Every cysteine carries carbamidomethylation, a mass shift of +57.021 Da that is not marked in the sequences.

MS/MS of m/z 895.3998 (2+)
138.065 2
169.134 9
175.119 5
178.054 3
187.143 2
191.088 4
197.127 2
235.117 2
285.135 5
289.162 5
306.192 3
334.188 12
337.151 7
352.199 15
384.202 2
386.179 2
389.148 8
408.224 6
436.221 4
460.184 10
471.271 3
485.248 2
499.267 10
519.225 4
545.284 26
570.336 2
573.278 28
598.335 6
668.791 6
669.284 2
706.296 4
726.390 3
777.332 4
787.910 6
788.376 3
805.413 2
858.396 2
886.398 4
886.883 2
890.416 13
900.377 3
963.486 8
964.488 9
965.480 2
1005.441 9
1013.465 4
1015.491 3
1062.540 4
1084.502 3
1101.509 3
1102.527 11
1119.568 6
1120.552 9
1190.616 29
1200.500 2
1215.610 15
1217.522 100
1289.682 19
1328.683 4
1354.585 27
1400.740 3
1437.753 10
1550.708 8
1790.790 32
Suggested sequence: [Gln->pyro-Glu]-QQPVHPDDLAACGENR - 99%
Chemical formula: C73H112N24O27S
Calculated mass: 1788.7849 Da
Mass error: +0.1 ppm
Intensity explained: 53%
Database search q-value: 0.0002
Protein's organism: Streptomyces rimosus
Neutral mass: 1788.785 Da
Order taken from the database: Q1-Q2, P6-D7, A11-E14
Peak assignments: internal PV-CO (169.134), y1 (175.119), internal PV (197.127), internal HP (235.117), y2 (289.162), internal PVH (334.188), b3 (337.151), a4 (408.224), b4 (436.221), a5 (545.284), b5 (573.278), y12-H2O 2+ (668.791), y12-NH3 2+ (669.284), y6 (706.296), y7 (777.332), prec-H2O 2+ (886.398), prec-NH3 2+ (886.883), y8 (890.416), b8 (900.377), y9 (1005.441), b9 (1013.465), b10 (1084.502), y11-NH3 (1200.500), y11 (1217.522), y12 (1354.585), y14 (1550.708)

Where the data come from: This one is from Streptomyces rimosus subsp. rimosus. Protein cleavage by trypsin. Acquisition instrument: Q Exactive HF. Processing: isotope clusters collapsed and converted to charge 1; other peaks left as measured.